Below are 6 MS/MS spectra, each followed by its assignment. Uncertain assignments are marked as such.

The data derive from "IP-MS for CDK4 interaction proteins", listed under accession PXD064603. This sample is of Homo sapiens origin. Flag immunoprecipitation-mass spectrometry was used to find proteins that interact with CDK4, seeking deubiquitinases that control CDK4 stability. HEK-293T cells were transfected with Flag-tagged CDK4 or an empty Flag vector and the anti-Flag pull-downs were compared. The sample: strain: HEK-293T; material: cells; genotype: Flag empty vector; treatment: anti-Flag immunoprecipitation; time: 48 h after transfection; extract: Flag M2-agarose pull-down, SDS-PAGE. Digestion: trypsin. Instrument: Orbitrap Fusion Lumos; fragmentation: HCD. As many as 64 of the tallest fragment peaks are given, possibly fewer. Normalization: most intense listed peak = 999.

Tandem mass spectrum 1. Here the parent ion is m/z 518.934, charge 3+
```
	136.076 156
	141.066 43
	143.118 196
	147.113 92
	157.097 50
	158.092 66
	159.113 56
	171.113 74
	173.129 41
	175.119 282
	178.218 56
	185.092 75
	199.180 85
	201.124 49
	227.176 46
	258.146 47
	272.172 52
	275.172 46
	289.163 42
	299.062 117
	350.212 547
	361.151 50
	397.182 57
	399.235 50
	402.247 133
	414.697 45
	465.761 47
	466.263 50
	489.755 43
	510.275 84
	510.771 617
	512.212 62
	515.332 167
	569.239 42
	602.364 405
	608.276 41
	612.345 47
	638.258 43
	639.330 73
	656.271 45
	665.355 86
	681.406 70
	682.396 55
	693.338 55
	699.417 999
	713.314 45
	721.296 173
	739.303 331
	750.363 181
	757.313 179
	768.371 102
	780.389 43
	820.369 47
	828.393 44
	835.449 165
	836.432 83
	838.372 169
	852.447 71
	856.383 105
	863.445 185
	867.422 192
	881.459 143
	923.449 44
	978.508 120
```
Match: GTEHSGSTVPSILNR
Estimated probability: 0.99
Bond coverage: 9 of 14
Taxon: Homo sapiens
Residues the ladder does not order: G1-S5, G6-S7
Peak labels: 175.119: y1; 289.163: y2; 402.247: y3; 515.332: y4; 602.364: y5; 699.417: y6; 350.212: y6^2; 512.212: b5; 656.271: b7; 757.313: b8; 856.383: b9; 158.092: y1-NH3; 681.406: y6-H2O; 682.396: y6-NH3; 141.066: b2-H2O; 638.258: b7-H2O; 739.303: b8-H2O; 838.372: b9-H2O; 157.097: internal-PS-CO; 173.129: internal-TV-CO; 185.092: internal-PS; 199.180: internal-IL-CO; 201.124: internal-TV; 227.176: internal-IL

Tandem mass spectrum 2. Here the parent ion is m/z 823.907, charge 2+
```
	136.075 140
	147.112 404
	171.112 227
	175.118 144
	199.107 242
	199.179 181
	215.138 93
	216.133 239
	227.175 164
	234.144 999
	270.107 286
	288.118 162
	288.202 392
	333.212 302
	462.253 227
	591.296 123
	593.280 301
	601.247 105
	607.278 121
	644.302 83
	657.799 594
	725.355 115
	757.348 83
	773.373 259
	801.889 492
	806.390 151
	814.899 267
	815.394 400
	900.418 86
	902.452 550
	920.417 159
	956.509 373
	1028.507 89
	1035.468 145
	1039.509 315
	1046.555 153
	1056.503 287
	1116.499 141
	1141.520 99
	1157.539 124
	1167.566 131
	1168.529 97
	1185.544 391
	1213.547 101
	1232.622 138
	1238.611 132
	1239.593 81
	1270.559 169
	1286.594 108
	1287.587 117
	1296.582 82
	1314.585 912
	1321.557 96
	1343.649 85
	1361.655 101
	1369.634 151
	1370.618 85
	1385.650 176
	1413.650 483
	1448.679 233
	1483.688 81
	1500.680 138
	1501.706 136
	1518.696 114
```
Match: TPSEADRWLEEVSK
Estimated probability: 0.99
Bond coverage: 11 of 13
Taxon: Homo sapiens
Residues the ladder does not order: A5-D6, W8-L9
Peak labels: 147.112: y1; 234.144: y2; 333.212: y3; 462.253: y4; 591.296: y5; 1046.555: y8; 1232.622: y10; 1361.655: y11; 1448.679: y12; 773.373: y13^2; 199.107: b2; 601.247: b6; 757.348: b7; 1056.503: b9; 1185.544: b10; 593.280: b10^2; 1314.585: b11; 657.799: b11^2; 1413.650: b12; 1500.680: b13; 216.133: y2-H2O; 1343.649: y11-H2O; 1168.529: b10-NH3; 1296.582: b11-H2O; 171.112: a2; 1028.507: a9; 1286.594: a11; 814.899: parent-H2O^2; 815.394: parent-NH3^2; 270.107: internal-SEA-H2O; 288.118: internal-SEA; 1287.587: a11 isotope

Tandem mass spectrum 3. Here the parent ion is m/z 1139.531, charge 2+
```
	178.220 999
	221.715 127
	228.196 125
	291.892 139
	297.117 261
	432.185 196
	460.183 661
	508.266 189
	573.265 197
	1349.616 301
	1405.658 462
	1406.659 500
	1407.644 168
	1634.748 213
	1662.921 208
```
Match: (pyro)-QNAYIATQGPLPETMGDFWR
Estimated probability: 0.90
Bond coverage: 6 of 19
Taxon: Homo sapiens
Residues the ladder does not order: Q1-A3, T7-Q8, G9-D17, F18-R20
Peak labels: 508.266: y3; 1405.658: y12; 1634.748: y14; 297.117: b3; 460.183: b4; 573.265: b5; 1349.616: b13-NH3; 432.185: a4; 1406.659: y12 isotope

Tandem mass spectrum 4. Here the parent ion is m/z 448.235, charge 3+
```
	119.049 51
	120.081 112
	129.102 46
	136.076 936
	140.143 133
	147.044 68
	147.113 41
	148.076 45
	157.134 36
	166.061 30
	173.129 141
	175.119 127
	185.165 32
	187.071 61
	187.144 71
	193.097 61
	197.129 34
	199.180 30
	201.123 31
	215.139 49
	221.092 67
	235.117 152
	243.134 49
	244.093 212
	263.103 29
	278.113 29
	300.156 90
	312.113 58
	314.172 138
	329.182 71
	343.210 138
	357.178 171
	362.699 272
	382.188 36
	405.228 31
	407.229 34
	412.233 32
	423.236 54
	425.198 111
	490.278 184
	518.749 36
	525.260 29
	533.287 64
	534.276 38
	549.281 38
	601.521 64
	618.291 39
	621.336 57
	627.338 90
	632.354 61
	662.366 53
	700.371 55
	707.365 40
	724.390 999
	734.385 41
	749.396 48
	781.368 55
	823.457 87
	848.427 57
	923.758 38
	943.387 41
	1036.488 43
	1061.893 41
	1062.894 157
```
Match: YGGELVPHFPAR
Estimated probability: 0.99
Bond coverage: 9 of 11
Taxon: Homo sapiens
Residues the ladder does not order: Y1-G2, E4-L5
Peak labels: 175.119: y1; 343.210: y3; 490.278: y4; 627.338: y5; 314.172: y5^2; 724.390: y6; 362.699: y6^2; 823.457: y7; 412.233: y7^2; 221.092: b2; 278.113: b3; 549.281: b10^2; 707.365: y6-NH3; 193.097: a2; 187.071: internal-GE; 197.129: internal-VP; 215.139: internal-EL-CO; 243.134: internal-EL; 244.093: internal-GGE; 300.156: internal-GEL; 357.178: internal-GGEL; 382.188: internal-PHF; 120.081: imm. F; 136.076: imm. Y

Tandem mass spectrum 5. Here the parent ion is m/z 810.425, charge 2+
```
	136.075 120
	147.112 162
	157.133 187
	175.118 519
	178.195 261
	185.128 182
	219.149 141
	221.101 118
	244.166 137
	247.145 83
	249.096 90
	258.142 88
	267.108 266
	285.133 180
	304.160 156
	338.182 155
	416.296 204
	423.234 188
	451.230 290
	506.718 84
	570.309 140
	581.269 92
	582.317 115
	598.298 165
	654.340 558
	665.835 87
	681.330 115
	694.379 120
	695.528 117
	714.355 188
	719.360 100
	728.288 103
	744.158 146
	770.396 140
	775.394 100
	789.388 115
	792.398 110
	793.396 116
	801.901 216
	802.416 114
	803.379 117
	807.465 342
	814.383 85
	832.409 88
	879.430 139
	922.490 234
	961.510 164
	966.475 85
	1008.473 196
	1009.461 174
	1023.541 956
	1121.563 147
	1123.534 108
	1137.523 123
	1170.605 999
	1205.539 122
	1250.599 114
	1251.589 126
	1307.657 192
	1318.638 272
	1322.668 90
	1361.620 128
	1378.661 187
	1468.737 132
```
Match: KLQEIENAINEYR
Estimated probability: 0.98
Bond coverage: 8 of 12
Taxon: Homo sapiens
Residues the ladder does not order: K1-L2, N7-I9, N10-E11
Peak labels: 175.118: y1; 338.182: y2; 581.269: y4; 879.430: y7; 1008.473: y8; 1121.563: y9; 1250.599: y10; 1378.661: y11; 1361.620: y11-NH3; 714.355: b12-H2O^2; 801.901: parent-NH3^2; 136.075: imm. Y

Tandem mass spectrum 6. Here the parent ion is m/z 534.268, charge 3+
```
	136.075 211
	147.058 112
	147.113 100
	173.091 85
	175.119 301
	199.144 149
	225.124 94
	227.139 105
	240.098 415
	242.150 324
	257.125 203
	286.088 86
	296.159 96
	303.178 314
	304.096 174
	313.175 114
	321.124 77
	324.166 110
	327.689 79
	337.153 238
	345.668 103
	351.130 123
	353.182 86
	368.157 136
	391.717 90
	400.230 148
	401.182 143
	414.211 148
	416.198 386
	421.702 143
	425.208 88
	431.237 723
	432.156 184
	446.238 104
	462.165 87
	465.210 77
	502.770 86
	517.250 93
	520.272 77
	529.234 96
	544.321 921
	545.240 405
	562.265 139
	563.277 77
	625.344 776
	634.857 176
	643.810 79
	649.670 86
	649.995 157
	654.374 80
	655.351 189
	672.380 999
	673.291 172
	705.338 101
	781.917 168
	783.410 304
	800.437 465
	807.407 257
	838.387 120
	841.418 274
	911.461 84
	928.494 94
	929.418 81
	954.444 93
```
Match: MERQQQQQQQLR
Estimated probability: 0.70
Peak labels: 175.119: y1; 544.321: y4; 672.380: y5; 800.437: y6; 928.494: y7; 545.240: b4; 337.153: b5^2; 401.182: b6^2; 929.418: b7; 465.210: b7^2; 529.234: b8^2; 655.351: y5-NH3; 783.410: y6-NH3; 911.461: y7-NH3; 520.272: y8-NH3^2; 705.338: b11-NH3^2; 517.250: a4; 414.211: internal-ERQ